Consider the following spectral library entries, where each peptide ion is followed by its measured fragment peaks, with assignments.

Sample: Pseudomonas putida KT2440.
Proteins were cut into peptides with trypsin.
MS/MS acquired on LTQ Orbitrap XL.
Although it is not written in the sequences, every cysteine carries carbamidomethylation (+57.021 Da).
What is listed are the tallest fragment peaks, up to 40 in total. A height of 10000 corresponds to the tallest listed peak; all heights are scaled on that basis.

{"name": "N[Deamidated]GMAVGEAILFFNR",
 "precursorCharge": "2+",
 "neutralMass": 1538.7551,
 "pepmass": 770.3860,
 "msms": [[120.081, 1436, "F immonium"], [136.075, 1524], [169.133, 910], [175.118, 572, "y1"], [197.128, 1987], [299.135, 675], [304.096, 2261, "b3"], [310.213, 901], [347.136, 1000, "a4"], [375.132, 3731, "b4"], [429.175, 236], [436.230, 888, "y3"], [446.208, 1122, "a5"], [474.204, 255, "b5"], [583.299, 1491, "y4"], [696.381, 1943, "y5"], [809.465, 1228, "y6"], [816.444, 1047], [880.499, 1794, "y7"], [1009.544, 899, "y8"], [1066.564, 10000, "y9"], [1131.539, 816], [1165.635, 3167, "y10"], [1236.683, 596, "y11"]]}
Reliability: 0.95